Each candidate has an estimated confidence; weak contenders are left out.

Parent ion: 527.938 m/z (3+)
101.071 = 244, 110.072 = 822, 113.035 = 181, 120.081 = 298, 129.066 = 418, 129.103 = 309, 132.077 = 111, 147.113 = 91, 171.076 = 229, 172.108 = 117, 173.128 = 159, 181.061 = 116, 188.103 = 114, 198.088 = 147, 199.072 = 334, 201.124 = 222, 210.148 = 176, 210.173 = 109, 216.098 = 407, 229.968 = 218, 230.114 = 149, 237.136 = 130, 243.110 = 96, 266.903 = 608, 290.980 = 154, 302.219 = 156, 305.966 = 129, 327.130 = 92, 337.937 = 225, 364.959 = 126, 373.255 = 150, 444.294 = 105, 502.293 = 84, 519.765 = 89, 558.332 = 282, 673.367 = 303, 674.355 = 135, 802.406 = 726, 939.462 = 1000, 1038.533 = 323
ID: TNQTVVHEDNAAIR(me)
Match confidence: 90%
PTMs: methylation on R14
Elemental formula: C65H108N22O24
Monoisotopic mass: 1580.7907 Da
Matched intensity: 62%
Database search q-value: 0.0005
From protein: Large ribosomal subunit protein uL30 (rpmD, P19947)
Species: Bacillus subtilis
Neutral mass: 1580.792 Da
Order not fixed by the main ion series: T1-N2, Q3-V5, I13-R14
Peak labels: 101.071 is imm(Q), 110.072 is imm(H), 172.108 is y1-NH3, 173.128 is int(TV-CO), 188.103 is a2, 198.088 is b2-H2O, 199.072 is b2-NH3, 201.124 is int(TV), 216.098 is b2, 230.114 is int(QT), 237.136 is int(VH), 243.110 is int(NQ), 302.219 is y2, 327.130 is b3-NH3, 373.255 is y3, 444.294 is y4, 519.765 is y9 2+, 558.332 is y5, 673.367 is y6, 802.406 is y7, 939.462 is y8, 1038.533 is y9

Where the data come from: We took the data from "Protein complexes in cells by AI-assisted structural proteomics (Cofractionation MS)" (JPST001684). Sample species: Bacillus subtilis subsp. subtilis str. 168. Sample details: strain: 168. The peptides come from proteins digested with trypsin. MS instrument: Q Exactive.